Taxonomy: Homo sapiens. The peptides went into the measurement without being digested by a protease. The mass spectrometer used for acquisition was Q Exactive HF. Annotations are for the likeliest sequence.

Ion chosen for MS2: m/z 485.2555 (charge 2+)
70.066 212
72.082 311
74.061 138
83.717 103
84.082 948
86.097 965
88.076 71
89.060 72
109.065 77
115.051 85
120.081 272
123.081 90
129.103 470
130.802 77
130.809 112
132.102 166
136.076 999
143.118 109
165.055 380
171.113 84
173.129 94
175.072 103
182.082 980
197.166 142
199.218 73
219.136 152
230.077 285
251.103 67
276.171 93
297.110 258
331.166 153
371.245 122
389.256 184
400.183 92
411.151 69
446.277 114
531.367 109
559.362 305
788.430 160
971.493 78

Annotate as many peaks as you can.
84.082 -> immonium K-17, 86.097 -> immonium L/I, 115.051 -> int(GG), 120.081 -> immonium F, 136.076 -> immonium Y, 143.118 -> int(IG-28), 171.113 -> int(IG), 182.082 -> y1, 230.077 -> int(GGD), 276.171 -> b2, 297.110 -> y2, 371.245 -> b3-18, 389.256 -> b3, 411.151 -> y4, 446.277 -> b4, 531.367 -> a5, 559.362 -> b5, 788.430 -> b8

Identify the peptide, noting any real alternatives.
1. KFIGIGGDY	firm

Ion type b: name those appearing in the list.
b2, b3, b4, b5 and b8.

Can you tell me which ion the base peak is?
m/z 136.076, ion immonium Y, the immonium ion of tyrosine.

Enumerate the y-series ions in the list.
y1, y2 and y4.

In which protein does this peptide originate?
Dipeptidase 2 (DPEP2, Q9H4A9), residues 344 to 352.